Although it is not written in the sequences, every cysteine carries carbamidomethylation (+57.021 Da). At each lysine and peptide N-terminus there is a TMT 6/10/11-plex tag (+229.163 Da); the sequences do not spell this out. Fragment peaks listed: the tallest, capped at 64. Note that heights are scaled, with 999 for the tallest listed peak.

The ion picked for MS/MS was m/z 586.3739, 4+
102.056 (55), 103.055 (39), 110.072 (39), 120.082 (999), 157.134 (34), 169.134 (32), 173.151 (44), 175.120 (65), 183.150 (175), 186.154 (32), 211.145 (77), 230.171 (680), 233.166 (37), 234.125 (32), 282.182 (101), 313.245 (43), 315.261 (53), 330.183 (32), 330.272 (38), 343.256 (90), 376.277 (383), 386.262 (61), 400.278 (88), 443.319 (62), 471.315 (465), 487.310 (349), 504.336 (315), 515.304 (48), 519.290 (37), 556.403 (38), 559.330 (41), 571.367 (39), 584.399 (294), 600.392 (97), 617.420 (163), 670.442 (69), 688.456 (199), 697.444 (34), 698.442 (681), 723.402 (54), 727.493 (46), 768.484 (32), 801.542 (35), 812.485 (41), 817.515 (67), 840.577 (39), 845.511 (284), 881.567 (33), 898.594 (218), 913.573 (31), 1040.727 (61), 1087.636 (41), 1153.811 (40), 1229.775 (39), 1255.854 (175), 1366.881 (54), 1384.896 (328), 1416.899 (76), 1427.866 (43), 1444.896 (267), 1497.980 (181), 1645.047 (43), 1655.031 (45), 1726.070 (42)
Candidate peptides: {"IGALNFLEKPIALQK": "99%"}
Theoretical neutral mass: 2341.4706 Da | Bond coverage: 14 of 14 | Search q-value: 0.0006 | Protein match: Response regulator (ntrX, Q0K5H1) | Protein positions: 95-109 | Taxon: Cupriavidus necator | Observed mass: 2341.466 Da | Residues whose order the peaks leave open: none
Interpreted peaks:
120.082 immonium F
698.442 b5
230.171 whole tag
471.315 b3
376.277 y1
487.310 y2-NH3
1384.896 y8
504.336 y2
584.399 b4
845.511 b6
1444.896 b9
898.594 y6
688.456 y4
1497.980 y9
1255.854 y7
183.150 int PI-CO
617.420 y3
282.182 int PIA
600.392 y3-NH3
343.256 b1
400.278 b2
211.145 int PI
1416.899 a9
670.442 y4-H2O
817.515 a6
443.319 a3
102.056 immonium E
1366.881 y8-H2O
315.261 a1
1655.031 b11
1427.866 b9-NH3
1645.047 y10
1726.070 b12
1087.636 b8
556.403 a4
801.542 y5
697.444 int LEKP
881.567 y6-NH3

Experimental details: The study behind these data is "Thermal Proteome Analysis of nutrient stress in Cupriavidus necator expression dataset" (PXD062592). The material is from Cupriavidus necator H16. Experimental condition: strain: H16; material: cells. The proteins had been digested by trypsin. The data come from Q Exactive. Multiply charged fragments may be listed at their singly charged m/z, since the data were charge-deconvoluted.